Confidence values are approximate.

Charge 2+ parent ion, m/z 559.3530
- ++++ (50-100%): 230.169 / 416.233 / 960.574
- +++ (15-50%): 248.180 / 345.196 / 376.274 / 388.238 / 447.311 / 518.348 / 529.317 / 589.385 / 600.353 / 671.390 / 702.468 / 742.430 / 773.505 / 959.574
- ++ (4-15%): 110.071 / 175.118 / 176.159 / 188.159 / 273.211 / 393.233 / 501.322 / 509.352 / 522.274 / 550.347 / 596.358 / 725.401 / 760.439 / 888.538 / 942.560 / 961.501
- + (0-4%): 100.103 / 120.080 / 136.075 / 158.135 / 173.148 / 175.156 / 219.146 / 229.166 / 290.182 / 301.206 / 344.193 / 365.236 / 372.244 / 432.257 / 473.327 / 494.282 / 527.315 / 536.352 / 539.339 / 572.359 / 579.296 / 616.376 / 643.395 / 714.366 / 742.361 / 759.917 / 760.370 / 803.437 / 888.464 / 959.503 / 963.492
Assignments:
  376.27 y1
  447.31 y2
  518.35 y3
  589.39 y4
  702.47 y5
  773.51 y6
  345.20 b1
  416.23 b2
  529.32 b3
  600.35 b4
  671.39 b5
  742.43 b6
  572.36 y4-17
  388.24 a2
  501.32 a3
  643.40 a5
  550.35 prec-18^2+
  230.17 tag ion
Peptide call: [+229.1629]-DAIAAAK[+229.1629], 95% or [+229.1629]-DALAAAK[+229.1629], 5%
The I/L forms fit the peaks equally well.
Modified residues: a TMT 6/10/11-plex tag on the N-terminus and a TMT 6/10/11-plex tag on K7
Formula: C44[13C]8H90N10[15N]2O14
Calculated mass: 1116.6909 Da
Matched intensity: 63%
Cleavages seen: 6 of 6
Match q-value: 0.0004
Stretches of unproven order: none

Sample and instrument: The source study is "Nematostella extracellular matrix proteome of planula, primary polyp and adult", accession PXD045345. Material from Nematostella vectensis was analysed. Protease for the digest: trypsin. Acquired on Q Exactive.